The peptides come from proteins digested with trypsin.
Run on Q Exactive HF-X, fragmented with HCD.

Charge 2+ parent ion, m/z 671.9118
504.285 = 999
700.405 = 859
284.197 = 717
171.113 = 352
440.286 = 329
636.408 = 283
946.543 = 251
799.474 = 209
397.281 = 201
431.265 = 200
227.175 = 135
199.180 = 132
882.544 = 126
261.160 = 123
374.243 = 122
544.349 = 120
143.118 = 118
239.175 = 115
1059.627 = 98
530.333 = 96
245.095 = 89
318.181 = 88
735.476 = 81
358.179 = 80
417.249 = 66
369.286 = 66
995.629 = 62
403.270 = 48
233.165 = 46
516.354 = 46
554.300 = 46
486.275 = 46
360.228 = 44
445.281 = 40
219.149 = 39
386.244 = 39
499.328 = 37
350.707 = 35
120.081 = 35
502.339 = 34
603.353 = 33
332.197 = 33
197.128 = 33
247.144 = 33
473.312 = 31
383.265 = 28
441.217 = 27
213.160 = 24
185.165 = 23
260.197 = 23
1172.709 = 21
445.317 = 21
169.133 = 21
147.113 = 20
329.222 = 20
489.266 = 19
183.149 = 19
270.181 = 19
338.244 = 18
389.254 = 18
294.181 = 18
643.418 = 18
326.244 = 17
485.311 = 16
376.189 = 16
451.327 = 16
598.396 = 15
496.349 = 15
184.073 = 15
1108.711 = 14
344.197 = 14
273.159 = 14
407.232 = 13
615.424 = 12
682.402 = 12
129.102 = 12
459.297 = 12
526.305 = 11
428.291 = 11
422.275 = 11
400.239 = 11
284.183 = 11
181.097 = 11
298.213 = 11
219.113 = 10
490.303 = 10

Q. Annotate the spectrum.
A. y1 147.113, y2 260.197, y3 407.232, y4 504.285, y5 603.353, y6 700.405, y6(2+) 350.707, y7 799.474, y7(2+) 400.239, y8 946.543, y9 1059.627, y10 1172.709, b2 171.113, b3 284.197, b4 397.281, b5 544.349, b6 643.418, y1-H2O 129.102, y4-CH4SO 440.286, y4-H2O 486.275, y6-CH4SO 636.408, y7-CH4SO 735.476, y8-CH4SO 882.544, y9-CH4SO 995.629, y10-CH4SO 1108.711, a2 143.118, a4 369.286, a5 516.354, a6 615.424, int. VP-CO 169.133, int. VI-CO 185.165, int. VP 197.128, int. II-CO 199.180, int. VI 213.160, int. FV-CO 219.149, int. II 227.175, int. IF-CO 233.165, int. PM(+15.99) 245.095, int. FV 247.144, int. IF 261.160, int. PVP 294.181, int. VII 326.244, int. FVP 344.197, int. PM(+15.99)L 358.179, int. IFV 360.228, int. IIF 374.243, int. PVPM(+15.99) 441.217, int. VIIF 473.312, int. PVPM(+15.99)L 554.300, imm(F) 120.081

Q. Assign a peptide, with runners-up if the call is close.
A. AVIIFVPVPM(+15.99)LK
Assignment confidence: 99%

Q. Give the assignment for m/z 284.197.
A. m/z 284.197 is b3: the first 3 residues (AVI), charge 1+.

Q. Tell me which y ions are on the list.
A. y1, y2, y3, y4, y5, y6, y7, y8, y9 and y10.

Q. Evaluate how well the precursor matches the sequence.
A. Against the calculated m/z of 671.9120, the error is -0.3 ppm.

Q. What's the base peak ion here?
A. At m/z 504.285: y4, corresponding to the last 4 residues (PMLK), charge 1+.